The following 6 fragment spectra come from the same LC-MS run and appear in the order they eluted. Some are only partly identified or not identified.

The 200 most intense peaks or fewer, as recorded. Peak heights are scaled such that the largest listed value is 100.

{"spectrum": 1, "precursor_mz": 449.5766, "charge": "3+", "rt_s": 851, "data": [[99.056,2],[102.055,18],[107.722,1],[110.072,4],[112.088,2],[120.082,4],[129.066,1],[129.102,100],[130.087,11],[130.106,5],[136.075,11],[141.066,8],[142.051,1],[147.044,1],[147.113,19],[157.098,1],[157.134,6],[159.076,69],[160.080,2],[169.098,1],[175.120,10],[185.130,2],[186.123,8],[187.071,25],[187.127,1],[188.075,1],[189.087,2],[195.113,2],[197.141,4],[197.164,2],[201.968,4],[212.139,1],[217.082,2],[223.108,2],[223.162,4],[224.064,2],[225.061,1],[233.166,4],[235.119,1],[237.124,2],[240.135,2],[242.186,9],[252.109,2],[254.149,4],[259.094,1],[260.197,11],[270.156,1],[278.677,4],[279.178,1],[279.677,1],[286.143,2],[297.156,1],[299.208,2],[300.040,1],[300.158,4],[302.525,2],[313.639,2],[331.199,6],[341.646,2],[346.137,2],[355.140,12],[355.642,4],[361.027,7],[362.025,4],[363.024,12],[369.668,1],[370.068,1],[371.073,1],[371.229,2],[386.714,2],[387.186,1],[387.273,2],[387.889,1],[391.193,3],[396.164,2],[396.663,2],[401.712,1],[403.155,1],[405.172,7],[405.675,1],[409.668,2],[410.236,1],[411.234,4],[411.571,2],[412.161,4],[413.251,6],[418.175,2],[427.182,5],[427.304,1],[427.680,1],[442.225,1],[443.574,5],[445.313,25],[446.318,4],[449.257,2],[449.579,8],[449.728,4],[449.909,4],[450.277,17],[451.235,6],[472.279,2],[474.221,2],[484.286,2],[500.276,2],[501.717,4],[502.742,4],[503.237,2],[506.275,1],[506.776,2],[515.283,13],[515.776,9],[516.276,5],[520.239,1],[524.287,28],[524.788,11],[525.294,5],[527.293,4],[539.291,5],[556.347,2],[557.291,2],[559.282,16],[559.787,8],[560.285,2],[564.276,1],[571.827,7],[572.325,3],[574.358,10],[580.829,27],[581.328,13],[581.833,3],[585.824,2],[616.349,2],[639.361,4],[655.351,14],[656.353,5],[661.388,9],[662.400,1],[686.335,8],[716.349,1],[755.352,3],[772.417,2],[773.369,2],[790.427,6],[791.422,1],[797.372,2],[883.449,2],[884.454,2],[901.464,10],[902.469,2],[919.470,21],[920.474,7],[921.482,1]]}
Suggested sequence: N(deam)AIKEESEGKLK
Match confidence: almost certain, 99%
Ion assignments:
- y1-H2O, 129.102
- a2, 159.076
- y9²⁺, 524.287
- y10²⁺, 580.829
- y4, 445.313
- b2, 187.071
- y8, 919.470
- y1, 147.113
- Imm-E, 102.055
- y9-H2O²⁺, 515.283
- y10²⁺ 13C, 581.328
- y1-NH3, 130.087
- y9²⁺ 13C, 524.788
- y2, 260.197
- y5, 574.358
- y8-H2O, 901.464
- y6, 661.388
- y9-NH3²⁺, 515.776
- y2-H2O, 242.186
- GK internal, 186.123
- b6, 686.335
- prec³⁺, 449.579
- y10-H2O²⁺, 571.827
- y8 13C, 920.474
- AI-CO internal, 157.134
- y8-H2O²⁺, 451.235
- y7, 790.427
- y6²⁺, 331.199
- y9²⁺ 13C2, 525.294
- prec-H2O³⁺, 443.574
- y1-H2O 13C, 130.106
- y9-NH3²⁺ 13C, 516.276
- prec³⁺ 13C, 449.909
- y11³⁺, 411.234
- b3, 300.158
- y5-H2O²⁺, 278.677
- y4 13C, 446.318
- y4²⁺, 223.162
- y10²⁺ 13C2, 581.833
- y10-H2O²⁺ 13C, 572.325
- b7-H2O, 755.352
- y11²⁺, 616.349
- y5-H2O, 556.347
- a2 13C, 160.080
- IKE internal, 371.229
- b7, 773.369
- y8-H2O 13C, 902.469
- ES internal, 217.082
- ES-CO internal, 189.087
- y11³⁺ 13C, 411.571
- b5, 557.291
- AI internal, 185.130
- y7-H2O²⁺, 386.714
- GKL internal, 299.208
- KEES internal, 474.221
- y7-H2O, 772.417
- y5-H2O²⁺ 13C, 279.178
- b4-H2O, 410.236
- y4-H2O, 427.304
- b7²⁺, 387.186
- b2 13C, 188.075
- y8 13C2, 921.482
- GK internal 13C, 187.127
- EE internal, 259.094

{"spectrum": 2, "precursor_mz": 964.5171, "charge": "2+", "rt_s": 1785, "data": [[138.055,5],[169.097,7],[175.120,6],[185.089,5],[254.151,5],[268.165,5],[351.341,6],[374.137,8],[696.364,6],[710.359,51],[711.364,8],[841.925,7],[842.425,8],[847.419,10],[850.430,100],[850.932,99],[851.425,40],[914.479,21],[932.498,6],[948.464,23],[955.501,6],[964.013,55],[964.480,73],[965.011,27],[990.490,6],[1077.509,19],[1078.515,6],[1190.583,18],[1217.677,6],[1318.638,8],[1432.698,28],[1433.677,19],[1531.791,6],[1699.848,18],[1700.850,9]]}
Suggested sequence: VKPAVNQIETHPYFQR as its M+1 isotope
Match confidence: almost certain, 99%
Ion assignments:
- y14²⁺, 850.430
- y14²⁺ 13C, 850.932
- prec²⁺, 964.013
- y5, 710.359
- y11, 1432.698
- y7, 948.464
- y15²⁺, 914.479
- y8, 1077.509
- y9, 1190.583
- y14, 1699.848
- y6, 847.419
- y14 13C, 1700.850
- y10, 1318.638
- y5 13C, 711.364
- y14-NH3²⁺ 13C, 842.425
- PA internal, 169.097
- y14-NH3²⁺, 841.925
- y1, 175.120
- y8 13C, 1078.515
- prec-NH3²⁺, 955.501
- b11, 1217.677
- PAV internal, 268.165

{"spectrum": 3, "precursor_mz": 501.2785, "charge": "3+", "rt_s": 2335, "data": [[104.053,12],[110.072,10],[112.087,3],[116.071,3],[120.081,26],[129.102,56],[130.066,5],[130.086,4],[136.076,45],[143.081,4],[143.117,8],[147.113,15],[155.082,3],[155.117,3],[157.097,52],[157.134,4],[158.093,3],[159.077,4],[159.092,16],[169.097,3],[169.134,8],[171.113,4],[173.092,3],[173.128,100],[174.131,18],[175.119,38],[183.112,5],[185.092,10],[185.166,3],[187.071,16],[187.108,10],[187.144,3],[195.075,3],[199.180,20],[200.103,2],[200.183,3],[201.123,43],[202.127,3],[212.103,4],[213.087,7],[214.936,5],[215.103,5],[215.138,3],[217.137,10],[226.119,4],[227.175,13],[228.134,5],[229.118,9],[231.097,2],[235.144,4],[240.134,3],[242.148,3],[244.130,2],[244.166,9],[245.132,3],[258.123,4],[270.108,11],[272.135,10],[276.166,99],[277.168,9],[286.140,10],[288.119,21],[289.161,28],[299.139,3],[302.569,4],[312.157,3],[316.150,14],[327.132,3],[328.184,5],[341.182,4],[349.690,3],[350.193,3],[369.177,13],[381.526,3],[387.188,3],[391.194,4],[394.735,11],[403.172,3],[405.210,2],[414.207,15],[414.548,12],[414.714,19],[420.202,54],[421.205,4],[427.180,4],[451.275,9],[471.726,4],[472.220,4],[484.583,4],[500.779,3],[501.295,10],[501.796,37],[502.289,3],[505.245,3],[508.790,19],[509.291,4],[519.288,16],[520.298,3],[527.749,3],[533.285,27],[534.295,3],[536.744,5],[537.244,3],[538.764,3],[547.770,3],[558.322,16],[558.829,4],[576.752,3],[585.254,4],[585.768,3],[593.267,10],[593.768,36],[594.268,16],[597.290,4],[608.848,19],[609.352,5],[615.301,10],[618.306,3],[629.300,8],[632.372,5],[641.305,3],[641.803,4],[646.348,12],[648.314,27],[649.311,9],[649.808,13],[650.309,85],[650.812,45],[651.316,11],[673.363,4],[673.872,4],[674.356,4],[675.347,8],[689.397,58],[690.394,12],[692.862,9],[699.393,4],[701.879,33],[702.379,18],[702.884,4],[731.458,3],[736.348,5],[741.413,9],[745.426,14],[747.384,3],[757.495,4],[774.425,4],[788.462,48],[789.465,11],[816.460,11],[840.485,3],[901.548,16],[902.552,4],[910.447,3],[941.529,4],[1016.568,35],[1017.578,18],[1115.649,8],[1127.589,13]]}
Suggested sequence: IGDTVDIVGLKDTR
Match confidence: about even, 60%
Alternatives: VGETVDIVGVK(me)DTR, less likely, 10%
The fragments do not clearly separate these candidates.
Ion assignments (first sequence):
- y2, 276.166
- y6, 689.397
- y7, 788.462
- y1, 175.119
- y9, 1016.568
- y11²⁺, 608.848
- y9²⁺, 508.790
- y9 13C, 1017.578
- y10²⁺, 558.322
- y8, 901.548
- y4, 519.288
- DTV internal, 316.150
- b4-H2O, 369.177
- y6 13C, 690.394
- y7 13C, 789.465
- y7²⁺, 394.735
- b3, 286.140
- y8²⁺, 451.275
- y2 13C, 277.168
- y10, 1115.649
- a2, 143.117
- y5, 632.372
- y11²⁺ 13C, 609.352
- VDI internal, 328.184
- y9²⁺ 13C, 509.291
- y3, 391.194
- b2, 171.113
- y8 13C, 902.552
- y1-NH3, 158.093
- Imm-R-NH3, 112.087
- b4, 387.188

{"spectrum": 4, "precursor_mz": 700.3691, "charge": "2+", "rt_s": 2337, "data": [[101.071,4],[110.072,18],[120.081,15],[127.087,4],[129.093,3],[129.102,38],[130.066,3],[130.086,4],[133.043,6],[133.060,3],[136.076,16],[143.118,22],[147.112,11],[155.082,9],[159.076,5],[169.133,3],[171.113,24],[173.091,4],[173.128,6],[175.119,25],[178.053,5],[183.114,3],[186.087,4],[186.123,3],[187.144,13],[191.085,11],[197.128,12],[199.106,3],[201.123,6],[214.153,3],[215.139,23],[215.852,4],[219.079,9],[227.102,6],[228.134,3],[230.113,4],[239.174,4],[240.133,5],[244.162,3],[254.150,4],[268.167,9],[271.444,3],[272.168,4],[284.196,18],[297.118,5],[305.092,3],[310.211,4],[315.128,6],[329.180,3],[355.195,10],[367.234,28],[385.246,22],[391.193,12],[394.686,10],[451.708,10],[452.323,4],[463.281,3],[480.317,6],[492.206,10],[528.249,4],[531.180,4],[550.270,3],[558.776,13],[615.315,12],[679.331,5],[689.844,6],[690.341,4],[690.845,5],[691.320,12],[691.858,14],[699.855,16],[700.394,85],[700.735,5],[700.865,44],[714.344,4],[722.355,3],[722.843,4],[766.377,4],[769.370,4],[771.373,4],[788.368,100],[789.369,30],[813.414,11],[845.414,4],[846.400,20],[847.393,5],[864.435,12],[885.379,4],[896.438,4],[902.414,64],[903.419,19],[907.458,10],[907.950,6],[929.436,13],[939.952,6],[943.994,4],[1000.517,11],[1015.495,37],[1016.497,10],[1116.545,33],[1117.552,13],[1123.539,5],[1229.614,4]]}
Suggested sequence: not identified

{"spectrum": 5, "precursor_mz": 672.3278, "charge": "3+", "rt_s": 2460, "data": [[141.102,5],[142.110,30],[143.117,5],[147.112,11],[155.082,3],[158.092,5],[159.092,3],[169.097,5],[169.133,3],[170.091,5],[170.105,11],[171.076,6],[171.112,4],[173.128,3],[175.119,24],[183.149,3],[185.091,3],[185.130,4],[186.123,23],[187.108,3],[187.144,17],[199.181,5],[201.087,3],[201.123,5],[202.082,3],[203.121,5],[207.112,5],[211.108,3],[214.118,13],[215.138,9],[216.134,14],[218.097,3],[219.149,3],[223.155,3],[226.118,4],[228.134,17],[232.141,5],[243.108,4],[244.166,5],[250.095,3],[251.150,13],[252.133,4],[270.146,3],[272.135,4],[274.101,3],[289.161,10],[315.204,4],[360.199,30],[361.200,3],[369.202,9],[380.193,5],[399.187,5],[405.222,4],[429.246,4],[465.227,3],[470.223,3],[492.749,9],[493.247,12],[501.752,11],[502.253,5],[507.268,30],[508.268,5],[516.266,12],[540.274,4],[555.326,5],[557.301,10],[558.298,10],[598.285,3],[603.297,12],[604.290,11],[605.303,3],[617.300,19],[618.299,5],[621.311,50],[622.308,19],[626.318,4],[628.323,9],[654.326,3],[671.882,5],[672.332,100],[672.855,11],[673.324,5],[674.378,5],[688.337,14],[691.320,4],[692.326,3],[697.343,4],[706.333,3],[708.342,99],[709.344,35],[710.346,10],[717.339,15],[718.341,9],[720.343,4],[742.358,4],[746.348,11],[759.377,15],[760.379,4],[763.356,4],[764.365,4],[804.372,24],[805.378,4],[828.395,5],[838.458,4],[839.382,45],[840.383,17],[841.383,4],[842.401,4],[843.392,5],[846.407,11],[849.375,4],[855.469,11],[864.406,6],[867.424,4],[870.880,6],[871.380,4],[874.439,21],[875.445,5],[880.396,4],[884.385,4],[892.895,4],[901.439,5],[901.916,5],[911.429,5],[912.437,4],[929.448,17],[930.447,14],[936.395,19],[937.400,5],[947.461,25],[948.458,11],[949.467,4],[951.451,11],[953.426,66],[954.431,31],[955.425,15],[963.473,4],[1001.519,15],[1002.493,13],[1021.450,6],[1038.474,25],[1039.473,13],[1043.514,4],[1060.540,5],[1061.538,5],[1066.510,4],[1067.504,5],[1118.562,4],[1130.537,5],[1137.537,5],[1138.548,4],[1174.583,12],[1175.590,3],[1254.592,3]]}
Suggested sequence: SKVNQMASTLNMSNFANR as its M+2 isotope
Match confidence: almost certain, 99%
Ion assignments:
- y6, 708.342
- y8, 953.426
- y5, 621.311
- y7, 839.382
- y6 13C, 709.344
- y8 13C, 954.431
- y4, 507.268
- y3, 360.199
- b9, 947.461
- y1, 175.119
- VN-CO internal, 186.123
- y8-NH3, 936.395
- y5 13C, 622.308
- LN internal, 228.134
- b9-H2O, 929.448
- y7 13C, 840.383
- TL-CO internal, 187.144
- b7, 759.377
- b9-H2O 13C, 930.447
- b6, 688.337
- b2, 216.134
- VN internal, 214.118
- b11, 1174.583
- y5-NH3, 604.290
- b9 13C, 948.458
- b8, 846.407
- b5, 557.301
- y2, 289.161
- y6 13C2, 710.346
- TL internal, 215.138
- b7²⁺, 380.193
- y8-NH3 13C, 937.400
- y4 13C, 508.268
- b10 13C, 1061.538
- b8-H2O, 828.395
- b17-NH3²⁺, 911.429
- y1-NH3, 158.092
- y9 13C, 1067.504
- b10, 1060.540
- y6-NH3, 691.320
- y17²⁺, 963.473
- NQ internal, 243.108
- b5-NH3, 540.274
- b3, 315.204
- b4, 429.246
- b9 13C2, 949.467
- b7 13C, 760.379
- y7 13C2, 841.383
- b10-NH3, 1043.514
- b7-NH3, 742.358
- y2-NH3, 272.135
- y9, 1066.510
- y6-NH3 13C, 692.326
- b11 13C, 1175.590
- y11, 1254.592
- SN internal, 202.082
- y3 13C, 361.200
- b5-H2O²⁺, 270.146
- b9-H2O²⁺, 465.227

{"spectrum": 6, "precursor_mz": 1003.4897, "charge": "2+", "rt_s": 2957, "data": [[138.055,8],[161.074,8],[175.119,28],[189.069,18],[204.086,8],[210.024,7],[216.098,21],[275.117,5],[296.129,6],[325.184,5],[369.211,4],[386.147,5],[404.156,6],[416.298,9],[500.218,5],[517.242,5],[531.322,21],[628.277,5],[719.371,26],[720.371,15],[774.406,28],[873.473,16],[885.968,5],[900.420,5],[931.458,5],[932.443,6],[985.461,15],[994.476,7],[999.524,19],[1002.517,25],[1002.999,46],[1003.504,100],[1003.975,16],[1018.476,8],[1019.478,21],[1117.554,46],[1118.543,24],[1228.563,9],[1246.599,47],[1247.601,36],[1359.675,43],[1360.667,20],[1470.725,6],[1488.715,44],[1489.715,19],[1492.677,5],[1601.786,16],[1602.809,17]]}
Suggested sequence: GMSQLELEDEVQDDLKR as its M+1 isotope
Match confidence: highly likely, 90%
Ion assignments:
- y10, 1246.599
- y9, 1117.554
- y12, 1488.715
- y11, 1359.675
- y10 13C, 1247.601
- y1, 175.119
- y6, 774.406
- SQ internal, 216.098
- y4, 531.322
- y11 13C, 1360.667
- y12 13C, 1489.715
- b2, 189.069
- y13, 1601.786
- y7, 873.473
- y3, 416.298
- y10-H2O, 1228.563
- a2, 161.074
- prec-NH3²⁺, 994.476
- y12-H2O, 1470.725
- b4, 404.156
- y15-NH3²⁺, 900.420
- b4-H2O, 386.147
- b5, 517.242
- b5-NH3, 500.218
- b6-H2O, 628.277

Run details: Proteins were cut into peptides with trypsin. The peptides were measured on Q Exactive HF.